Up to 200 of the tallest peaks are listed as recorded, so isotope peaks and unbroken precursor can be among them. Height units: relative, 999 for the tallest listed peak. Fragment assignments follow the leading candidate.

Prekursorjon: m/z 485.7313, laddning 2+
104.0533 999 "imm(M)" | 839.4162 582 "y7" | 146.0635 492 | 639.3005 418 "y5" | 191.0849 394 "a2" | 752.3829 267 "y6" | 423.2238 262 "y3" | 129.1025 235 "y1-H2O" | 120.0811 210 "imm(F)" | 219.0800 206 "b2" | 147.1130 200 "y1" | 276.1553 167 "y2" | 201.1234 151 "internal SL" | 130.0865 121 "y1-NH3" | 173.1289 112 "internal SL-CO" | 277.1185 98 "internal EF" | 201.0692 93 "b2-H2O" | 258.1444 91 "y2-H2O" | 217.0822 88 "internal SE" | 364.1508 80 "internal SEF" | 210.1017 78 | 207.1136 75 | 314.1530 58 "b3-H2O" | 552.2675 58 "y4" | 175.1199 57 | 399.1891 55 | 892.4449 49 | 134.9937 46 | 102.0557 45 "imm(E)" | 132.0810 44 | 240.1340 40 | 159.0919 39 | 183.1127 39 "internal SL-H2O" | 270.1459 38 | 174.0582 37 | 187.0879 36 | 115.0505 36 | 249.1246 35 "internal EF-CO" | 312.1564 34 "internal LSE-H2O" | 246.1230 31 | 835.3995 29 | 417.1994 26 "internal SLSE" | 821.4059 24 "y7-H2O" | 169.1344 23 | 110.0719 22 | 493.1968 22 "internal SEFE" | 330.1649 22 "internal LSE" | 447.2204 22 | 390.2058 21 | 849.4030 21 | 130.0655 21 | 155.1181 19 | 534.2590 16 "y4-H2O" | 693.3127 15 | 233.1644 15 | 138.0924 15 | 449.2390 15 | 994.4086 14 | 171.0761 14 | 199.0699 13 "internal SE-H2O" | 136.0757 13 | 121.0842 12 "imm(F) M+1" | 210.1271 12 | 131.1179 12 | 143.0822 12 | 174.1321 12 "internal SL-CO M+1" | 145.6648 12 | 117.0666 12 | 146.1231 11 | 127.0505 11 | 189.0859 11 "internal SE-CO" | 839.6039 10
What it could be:
#1 MSLSEFEK - 99%
PTMs: none | Calculated monoisotopic mass: 969.4477 Da | Error: +0.3 ppm | Intensity explained: 77% | Bonds covered: 7 of 7 | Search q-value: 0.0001 | Protein: DNA topoisomerase 4 subunit A (parC, Q45066) | Taxon: Bacillus subtilis | Residues the ladder does not order: none

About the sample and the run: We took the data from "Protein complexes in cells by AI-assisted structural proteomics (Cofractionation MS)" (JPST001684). The sample under study is from Bacillus subtilis subsp. subtilis str. 168. Recorded for this sample: strain: 168. Enzymatic digestion was performed using trypsin. Instrument for these spectra: Q Exactive.